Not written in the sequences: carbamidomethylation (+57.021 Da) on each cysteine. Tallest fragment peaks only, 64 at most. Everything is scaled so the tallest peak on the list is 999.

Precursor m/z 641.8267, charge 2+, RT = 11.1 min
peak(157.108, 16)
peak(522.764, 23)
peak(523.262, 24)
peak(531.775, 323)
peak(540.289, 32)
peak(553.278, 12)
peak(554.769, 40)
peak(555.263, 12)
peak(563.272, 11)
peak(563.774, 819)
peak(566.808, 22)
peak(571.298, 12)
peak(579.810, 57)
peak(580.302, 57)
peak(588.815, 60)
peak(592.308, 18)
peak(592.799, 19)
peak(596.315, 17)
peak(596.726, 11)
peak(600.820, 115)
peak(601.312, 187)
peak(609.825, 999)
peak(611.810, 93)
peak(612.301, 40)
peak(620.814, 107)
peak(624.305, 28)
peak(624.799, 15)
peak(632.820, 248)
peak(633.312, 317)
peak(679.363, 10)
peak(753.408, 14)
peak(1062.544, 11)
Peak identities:
540.289	y6
753.408	y8 +GR
563.774	y11^2 +PM[Oxidation]E
554.769	b11^2
157.108	y1-H2O
523.262	y6-NH3
679.363	y7-NH3
1062.544	y11-CH4SO
531.775	y11-CH4SO^2
555.263	y11-NH3^2
609.825	precursor-CH4SO^2
632.820	precursor-H2O^2
633.312	precursor-NH3^2
Top candidate: RPM[Oxidation]EGRPPGGGR (highly likely, 90%)
Modified residues: oxidation on M3
Monoisotopic mass: 1281.6360 Da
Precursor mass error: +2.2 ppm
Intensity explained: 76%
Bond coverage: 4 of 11
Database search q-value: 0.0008
From protein: Uncharacterized protein (KIW84_035357, A0A9D5B5W8)
Residues: 153-164
Species: Pisum sativum
Residues whose order the peaks leave open: P2-E4, G5-R6, P7-G11

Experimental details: Origin (species): Lathyrus oleraceus. Sample conditions: material: chloroplast membrane fraction; extract: sucrose gradient membrane fraction, in-gel tryptic digest. enzyme=trypsin. Mass spectrometer used: Orbitrap Eclipse.